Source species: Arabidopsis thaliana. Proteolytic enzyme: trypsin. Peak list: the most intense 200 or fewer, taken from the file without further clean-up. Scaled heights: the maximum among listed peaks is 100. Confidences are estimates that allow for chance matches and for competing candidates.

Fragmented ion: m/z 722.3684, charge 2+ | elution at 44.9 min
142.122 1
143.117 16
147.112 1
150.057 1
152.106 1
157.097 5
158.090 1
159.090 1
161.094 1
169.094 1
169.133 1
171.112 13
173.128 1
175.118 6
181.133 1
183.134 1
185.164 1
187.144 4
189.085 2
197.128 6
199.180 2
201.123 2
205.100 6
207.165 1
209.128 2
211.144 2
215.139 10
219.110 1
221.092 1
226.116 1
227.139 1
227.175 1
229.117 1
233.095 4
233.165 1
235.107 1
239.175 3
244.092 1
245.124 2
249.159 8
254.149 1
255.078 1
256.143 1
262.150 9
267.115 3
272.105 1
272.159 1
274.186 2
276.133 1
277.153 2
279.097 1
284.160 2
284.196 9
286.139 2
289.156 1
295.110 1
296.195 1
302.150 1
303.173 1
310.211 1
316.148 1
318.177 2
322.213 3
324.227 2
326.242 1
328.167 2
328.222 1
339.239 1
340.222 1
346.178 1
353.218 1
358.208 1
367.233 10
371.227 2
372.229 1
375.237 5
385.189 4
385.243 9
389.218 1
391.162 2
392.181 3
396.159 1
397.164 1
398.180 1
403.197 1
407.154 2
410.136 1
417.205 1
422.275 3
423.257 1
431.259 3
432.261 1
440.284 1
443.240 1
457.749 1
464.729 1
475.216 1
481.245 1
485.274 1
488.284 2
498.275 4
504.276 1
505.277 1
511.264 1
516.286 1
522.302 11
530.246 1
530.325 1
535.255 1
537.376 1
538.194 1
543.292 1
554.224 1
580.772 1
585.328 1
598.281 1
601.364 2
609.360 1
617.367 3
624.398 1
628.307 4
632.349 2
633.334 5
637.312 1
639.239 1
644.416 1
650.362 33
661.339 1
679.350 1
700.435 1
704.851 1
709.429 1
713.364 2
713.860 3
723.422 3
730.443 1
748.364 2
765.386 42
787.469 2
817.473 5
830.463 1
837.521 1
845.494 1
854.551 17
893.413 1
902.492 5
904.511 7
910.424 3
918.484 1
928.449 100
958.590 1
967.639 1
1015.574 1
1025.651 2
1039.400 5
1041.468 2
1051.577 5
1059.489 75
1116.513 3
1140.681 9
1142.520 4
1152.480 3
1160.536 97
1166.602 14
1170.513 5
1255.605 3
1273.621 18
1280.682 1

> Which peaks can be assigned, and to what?
175.118 [y1 +R]; 262.150 [y2 +S]; 375.237 [y3 +L]; 522.302 [y4 +F]; 650.362 [y5 +Q]; 765.386 [y6 +D]; 928.449 [y7 +Y]; 464.729 [y7^2+]; 1059.489 [y8 +M]; 530.246 [y8^2+]; 1160.536 [y9 +T]; 580.772 [y9^2+]; 1273.621 [y10 +L]; 637.312 [y10^2+]; 171.112 [b2 +GL]; 284.196 [b3 +L]; 385.243 [b4 +T]; 516.286 [b5 +M]; 679.350 [b6 +Y]; 158.090 [y1-NH3]; 245.124 [y2-NH3]; 358.208 [y3-NH3]; 505.277 [y4-NH3]; 632.349 [y5-H2O]; 633.334 [y5-NH3]; 748.364 [y6-NH3]; 1142.520 [y9-H2O]; 1255.605 [y10-H2O]; 628.307 [y10-H2O^2+]; 367.233 [b4-H2O]; 498.275 [b5-H2O]; 661.339 [b6-H2O]; 143.117 [a2]; 713.364 [parent-H2O^2+]; 173.128 [internal LS-CO]; 187.144 [internal LT-CO]; 197.128 [internal LT-H2O]; 199.180 [internal LL-CO]; 201.123 [internal LS]; 205.100 [internal TM-CO]; 215.139 [internal LT]; 227.175 [internal LL]; 233.095 [internal TM]; 244.092 [internal DQ]; 267.115 [internal MY-CO]; 276.133 [internal QF]; 279.097 [internal YD]; 295.110 [internal MY]; 310.211 [internal LLT-H2O]; 328.167 [internal LTM-H2O]; 328.222 [internal LLT]; 346.178 [internal LTM]; 389.218 [internal QFL]; 391.162 [internal DQF]; 396.159 [internal TMY]; 407.154 [internal YDQ]; 410.136 [internal MYD]; 538.194 [internal MYDQ]; 554.224 [internal YDQF]; 397.164 [internal TMY iso1]; 713.860 [parent-H2O^2+ iso1]

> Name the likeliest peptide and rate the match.
1) GLLTMYDQFLSR - 99%

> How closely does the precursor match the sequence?
The calculated m/z comes out at 722.3687, for an error of -0.4 ppm.

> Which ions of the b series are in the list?
b2, b3, b4, b5 and b6.